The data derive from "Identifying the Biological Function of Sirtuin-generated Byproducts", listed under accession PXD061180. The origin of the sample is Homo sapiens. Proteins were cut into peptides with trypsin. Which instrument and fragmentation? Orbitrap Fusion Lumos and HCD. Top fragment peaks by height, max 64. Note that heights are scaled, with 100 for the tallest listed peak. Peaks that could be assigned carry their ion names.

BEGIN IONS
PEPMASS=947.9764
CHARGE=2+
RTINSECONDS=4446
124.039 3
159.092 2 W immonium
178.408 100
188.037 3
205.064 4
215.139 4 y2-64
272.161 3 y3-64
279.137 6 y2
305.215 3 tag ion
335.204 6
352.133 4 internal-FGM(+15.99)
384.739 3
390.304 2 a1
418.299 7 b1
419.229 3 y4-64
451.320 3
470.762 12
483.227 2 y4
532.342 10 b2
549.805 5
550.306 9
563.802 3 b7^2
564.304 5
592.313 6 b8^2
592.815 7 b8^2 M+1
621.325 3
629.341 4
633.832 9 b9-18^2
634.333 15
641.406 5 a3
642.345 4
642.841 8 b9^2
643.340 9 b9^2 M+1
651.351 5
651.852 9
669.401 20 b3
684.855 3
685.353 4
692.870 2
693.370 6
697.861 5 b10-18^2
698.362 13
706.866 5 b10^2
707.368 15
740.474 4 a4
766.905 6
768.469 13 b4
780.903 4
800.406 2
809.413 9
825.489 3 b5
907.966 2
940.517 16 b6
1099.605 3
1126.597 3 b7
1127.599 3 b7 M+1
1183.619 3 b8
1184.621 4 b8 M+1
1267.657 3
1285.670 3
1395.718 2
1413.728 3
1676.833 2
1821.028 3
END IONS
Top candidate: (+304.21)-LNHVGDWGTQFGM(+15.99)L (prob. 0.99)
Modified residues: a TMTpro tag on the N-terminus and oxidation on M13 | Calculated monoisotopic mass: 1893.9368 Da | Intensity explained: 38% | Bond coverage: 11 of 13 | From protein: Arginine--tRNA ligase, cytoplasmic (RARS1, P54136) | Protein positions: 235-248 | Species: Homo sapiens | Order not fixed by the main ion series: F11-G12, M13-L14